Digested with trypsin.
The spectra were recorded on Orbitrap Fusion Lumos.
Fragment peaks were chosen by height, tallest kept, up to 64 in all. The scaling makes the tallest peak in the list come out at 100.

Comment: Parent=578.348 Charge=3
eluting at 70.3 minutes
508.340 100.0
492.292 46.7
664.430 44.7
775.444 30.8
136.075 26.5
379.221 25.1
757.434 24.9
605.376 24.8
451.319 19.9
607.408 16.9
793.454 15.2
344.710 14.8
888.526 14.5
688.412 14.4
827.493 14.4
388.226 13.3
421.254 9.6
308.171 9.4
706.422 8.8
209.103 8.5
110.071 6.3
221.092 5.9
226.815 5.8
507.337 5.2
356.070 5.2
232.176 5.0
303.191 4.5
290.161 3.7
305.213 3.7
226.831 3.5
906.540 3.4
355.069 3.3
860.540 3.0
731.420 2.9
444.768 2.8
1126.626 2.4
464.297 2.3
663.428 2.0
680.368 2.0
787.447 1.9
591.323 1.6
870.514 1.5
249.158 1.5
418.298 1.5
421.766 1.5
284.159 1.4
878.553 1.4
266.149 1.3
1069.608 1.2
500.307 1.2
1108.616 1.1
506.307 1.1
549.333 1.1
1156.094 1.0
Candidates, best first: {"HAVIALTSIYGVGK[+304.2071]": 0.99}
PTMs: a TMTpro tag on K14; Chemical formula: C74[13C]7H134N18[15N]2O21; Monoisotopic mass: 1732.0208 Da; Share of listed intensity explained: 82%; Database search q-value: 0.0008
Fragment ions:
| m/z | ion |
|---|---|
| 451.319 | y(1) |
| 508.340 | y(2) |
| 607.408 | y(3) |
| 664.430 | y(4) |
| 827.493 | y(5) |
| 209.103 | b(2) |
| 308.171 | b(3) |
| 421.254 | b(4) |
| 492.292 | b(5) |
| 605.376 | b(6) |
| 303.191 | b(6)++ |
| 706.422 | b(7) |
| 793.454 | b(8) |
| 906.540 | b(9) |
| 1069.608 | b(10) |
| 1126.626 | b(11) |
| 290.161 | b(3)-H2O |
| 688.412 | b(7)-H2O |
| 344.710 | b(7)-H2O++ |
| 775.444 | b(8)-H2O |
| 388.226 | b(8)-H2O++ |
| 888.526 | b(9)-H2O |
| 444.768 | b(9)-H2O++ |
| 1108.616 | b(11)-H2O |
| 464.297 | a(5) |
| 221.092 | int(YG) |
| 110.071 | immonium H |
| 136.075 | immonium Y |
| 305.213 | tag ion |